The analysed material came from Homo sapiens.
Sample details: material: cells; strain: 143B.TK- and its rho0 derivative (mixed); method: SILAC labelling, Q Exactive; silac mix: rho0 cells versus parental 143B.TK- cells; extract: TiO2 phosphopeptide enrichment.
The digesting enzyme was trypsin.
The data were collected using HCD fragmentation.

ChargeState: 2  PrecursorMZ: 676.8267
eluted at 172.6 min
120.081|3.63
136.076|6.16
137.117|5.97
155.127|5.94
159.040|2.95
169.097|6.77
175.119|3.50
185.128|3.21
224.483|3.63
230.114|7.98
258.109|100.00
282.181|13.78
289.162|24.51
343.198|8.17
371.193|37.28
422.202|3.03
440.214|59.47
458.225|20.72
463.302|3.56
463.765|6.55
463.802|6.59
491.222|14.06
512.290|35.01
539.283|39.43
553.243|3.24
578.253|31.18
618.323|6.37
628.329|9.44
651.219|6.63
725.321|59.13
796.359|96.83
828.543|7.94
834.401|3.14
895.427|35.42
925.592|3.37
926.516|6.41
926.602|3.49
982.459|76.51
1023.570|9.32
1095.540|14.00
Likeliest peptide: (+43.01)-DVLSVAFSSDNR, 0.99
Modifications: carbamylation on the N-terminus
Elemental formula: C56H89N17O22
Precursor error: +1.5 ppm
Matched intensity: 81%
Protein: Small ribosomal subunit protein RACK1 (RACK1, P63244)
Taxon: Homo sapiens
Annotated peaks: y1 at 175.119; y2 at 289.162; y4 at 491.222; y5 at 578.253; y6 at 725.321; y7 at 796.359; y8 at 895.427; y9 at 982.459; y10 at 1095.540; b1 at 159.040; b2 at 258.109; b3 at 371.193; b4 at 458.225; b6 at 628.329; b4-H2O at 440.214; b5-H2O at 539.283; a2 at 230.114; a3 at 343.198; immonium F at 120.081